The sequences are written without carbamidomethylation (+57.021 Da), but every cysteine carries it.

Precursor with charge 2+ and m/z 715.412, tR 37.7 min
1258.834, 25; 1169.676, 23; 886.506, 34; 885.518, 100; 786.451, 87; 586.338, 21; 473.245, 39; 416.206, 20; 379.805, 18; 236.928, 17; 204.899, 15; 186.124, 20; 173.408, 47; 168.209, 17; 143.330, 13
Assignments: 473.25 [y5], 586.34 [y6], 786.45 [y8], 885.52 [y9], 1169.68 [y12]
Peptide: IFANVVSIIPSGGR - 0.90
Molecular formula: C65H108N18O18
Protein: Protein translocase subunit SecY (secY, A0A0D8FYR4)
Protein positions: 194-207
Species: Ferrimicrobium acidiphilum
Observed mass: 1428.809 Da
Specificity: one end was not made by the enzyme

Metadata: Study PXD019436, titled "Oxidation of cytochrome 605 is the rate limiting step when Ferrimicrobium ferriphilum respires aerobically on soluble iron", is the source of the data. Species of origin: Ferrimicrobium acidiphilum DSM 19497. The sample: strain: DSM 19497; material: cells. Protease: trypsin. Fragmentation: HCD; instrument: Orbitrap Fusion.